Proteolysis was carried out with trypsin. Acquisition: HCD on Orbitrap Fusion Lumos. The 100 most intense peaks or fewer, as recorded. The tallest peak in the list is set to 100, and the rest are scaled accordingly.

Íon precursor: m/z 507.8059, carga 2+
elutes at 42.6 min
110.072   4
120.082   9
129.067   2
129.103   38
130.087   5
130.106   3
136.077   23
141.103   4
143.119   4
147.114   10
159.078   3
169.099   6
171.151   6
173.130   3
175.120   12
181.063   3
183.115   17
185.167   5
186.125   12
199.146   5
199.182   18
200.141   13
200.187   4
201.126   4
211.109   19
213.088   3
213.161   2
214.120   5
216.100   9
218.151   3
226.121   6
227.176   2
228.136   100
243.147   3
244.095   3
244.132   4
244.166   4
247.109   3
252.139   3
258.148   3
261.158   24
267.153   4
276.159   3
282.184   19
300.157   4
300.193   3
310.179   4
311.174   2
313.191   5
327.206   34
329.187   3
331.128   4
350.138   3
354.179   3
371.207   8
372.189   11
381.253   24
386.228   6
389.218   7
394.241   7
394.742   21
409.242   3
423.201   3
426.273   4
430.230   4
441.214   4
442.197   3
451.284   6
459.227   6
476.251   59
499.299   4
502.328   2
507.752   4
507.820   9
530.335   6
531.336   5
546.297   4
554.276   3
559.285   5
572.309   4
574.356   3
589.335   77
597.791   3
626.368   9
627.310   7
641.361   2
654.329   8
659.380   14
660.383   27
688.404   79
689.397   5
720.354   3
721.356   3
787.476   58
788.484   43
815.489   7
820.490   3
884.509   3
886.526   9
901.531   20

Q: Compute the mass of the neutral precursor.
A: Neutral mass: 1013.597 Da; formula: (m/z − 1.00728) × 2.

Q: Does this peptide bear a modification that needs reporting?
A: No reportable modification.

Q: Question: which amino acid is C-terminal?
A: Lysine, i.e. K.

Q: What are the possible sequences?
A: LNVVISQNK
Confidence: near certain
Competing matches: nothing close

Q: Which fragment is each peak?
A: 147.114 y1; 261.158 y2; 389.218 y3; 476.251 y4; 589.335 y5; 688.404 y6; 787.476 y7; 394.241 y7++; 228.136 b2; 327.206 b3; 426.273 b4; 129.103 y1-H2O; 130.087 y1-NH3; 243.147 y2-H2O; 244.132 y2-NH3; 371.207 y3-H2O; 372.189 y3-NH3; 459.227 y4-NH3; 572.309 y5-NH3; 211.109 b2-NH3; 310.179 b3-NH3; 200.141 a2; 171.151 int. VV-CO; 173.130 int. IS-CO; 183.115 int. IS-H2O; 185.167 int. VI-CO; 186.125 int. NV-CO; 199.146 int. VV; 201.126 int. IS; 213.161 int. VI; 214.120 int. NV; 216.100 int. SQ; 282.184 int. VIS-H2O; 300.193 int. VIS; 311.174 int. ISQ-H2O; 313.191 int. NVV; 329.187 int. ISQ; 130.106 y1-H2O M+1; 788.484 y7 M+1

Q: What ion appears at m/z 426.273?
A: The ion b4 gives the peak at m/z 426.273; it corresponds to the first 4 residues (LNVV), charge 1+.

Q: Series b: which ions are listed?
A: b2, b3 and b4.

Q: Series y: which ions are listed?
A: y1, y2, y3, y4, y5, y6 and y7.

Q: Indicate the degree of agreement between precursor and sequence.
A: Expected m/z 507.8007; deviation +10.1 ppm.